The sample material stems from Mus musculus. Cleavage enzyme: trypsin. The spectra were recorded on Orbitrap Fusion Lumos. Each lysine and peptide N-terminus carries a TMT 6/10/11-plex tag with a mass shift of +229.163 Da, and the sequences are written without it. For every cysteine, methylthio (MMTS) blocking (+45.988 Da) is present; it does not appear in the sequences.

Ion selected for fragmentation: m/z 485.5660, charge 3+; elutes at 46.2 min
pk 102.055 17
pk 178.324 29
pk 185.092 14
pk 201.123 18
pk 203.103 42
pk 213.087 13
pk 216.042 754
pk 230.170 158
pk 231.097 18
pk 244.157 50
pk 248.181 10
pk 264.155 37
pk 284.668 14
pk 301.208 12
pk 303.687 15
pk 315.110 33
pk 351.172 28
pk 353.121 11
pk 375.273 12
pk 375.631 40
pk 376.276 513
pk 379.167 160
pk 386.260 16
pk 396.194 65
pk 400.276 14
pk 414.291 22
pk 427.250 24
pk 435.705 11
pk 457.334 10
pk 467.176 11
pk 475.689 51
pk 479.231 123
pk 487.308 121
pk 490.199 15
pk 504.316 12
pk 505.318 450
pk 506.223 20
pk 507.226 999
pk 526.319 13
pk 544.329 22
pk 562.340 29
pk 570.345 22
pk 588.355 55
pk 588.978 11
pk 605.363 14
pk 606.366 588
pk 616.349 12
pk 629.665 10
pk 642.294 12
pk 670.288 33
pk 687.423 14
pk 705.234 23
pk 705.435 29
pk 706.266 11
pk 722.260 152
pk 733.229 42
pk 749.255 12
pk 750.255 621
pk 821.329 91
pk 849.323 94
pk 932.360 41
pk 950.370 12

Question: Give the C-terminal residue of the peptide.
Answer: Lysine, written K.

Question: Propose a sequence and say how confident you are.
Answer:
* CQY[Phospho]VTEK 99%

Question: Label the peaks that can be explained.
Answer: 102.06 imm(E); 201.12 internal-VT; 203.10 internal-TE-28; 213.09 internal-TE-18; 216.04 imm(Y(ph)); 230.17 tag ion; 231.10 internal-TE; 244.16 y2-18^2+; 303.69 y3^2+; 351.17 a1; 376.28 y1; 379.17 b1; 479.23 a2; 487.31 y2-18; 490.20 b2-17; 505.32 y2; 507.23 b2; 588.36 y3-18; 606.37 y3; 687.42 y4-18; 705.44 y4; 722.26 a3; 733.23 b3-17; 750.26 b3; 821.33 a4; 849.32 b4; 932.36 b5-18; 950.37 b5

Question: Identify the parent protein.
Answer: Fructose-bisphosphate aldolase C (Aldoc, P05063), residues 202 to 208; the same sequence is also encoded elsewhere (other genes: 3).